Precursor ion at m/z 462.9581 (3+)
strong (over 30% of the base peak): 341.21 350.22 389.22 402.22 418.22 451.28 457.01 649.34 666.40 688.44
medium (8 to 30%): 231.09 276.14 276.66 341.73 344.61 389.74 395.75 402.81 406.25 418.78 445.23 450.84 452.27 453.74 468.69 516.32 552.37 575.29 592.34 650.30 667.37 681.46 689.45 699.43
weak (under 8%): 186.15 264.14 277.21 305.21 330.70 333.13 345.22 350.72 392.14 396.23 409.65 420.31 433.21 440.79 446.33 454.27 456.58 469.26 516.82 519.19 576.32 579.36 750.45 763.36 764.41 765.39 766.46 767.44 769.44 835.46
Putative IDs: {"[+304.2071]-VGGGIFTK[+304.2071]": "99%"}
Chemical formula: C52[13C]14H109N11[15N]4O16
Mass error: -0.2 ppm
Intensity explained: 41%
Bonds covered: 4 of 7
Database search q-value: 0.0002
Source protein: K(+)-insensitive pyrophosphate-energized proton pump (hppA, A0A291QC56)
Observed mass: 1385.852 Da
Order not shown by the fragments: V1-G4
Fragment matches: [(276.66, "y2 2+"), (344.61, "b5 2+"), (350.22, "y3 2+"), (418.22, "b6 2+"), (451.28, "y1"), (452.27, "y1 isotope"), (457.01, "precursor-H2O 3+"), (468.69, "b7 2+"), (552.37, "y2"), (575.29, "b4"), (576.32, "b4 isotope"), (681.46, "y3-H2O"), (688.44, "b5"), (689.45, "b5 isotope"), (699.43, "y3"), (835.46, "b6")]

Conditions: The sample was obtained from Streptomyces formicae. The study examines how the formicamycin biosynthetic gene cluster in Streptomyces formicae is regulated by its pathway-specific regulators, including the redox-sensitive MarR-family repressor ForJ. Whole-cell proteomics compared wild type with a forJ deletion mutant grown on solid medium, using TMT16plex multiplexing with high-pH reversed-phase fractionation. Sample details: material: whole-cell biomass; medium: SFM agar; time: 5 days growth. The digest was prepared with trypsin. The peptide ions were fragmented by CID; the mass spectrometer was Orbitrap Eclipse. The fragment scans are low resolution (about ±0.5 m/z).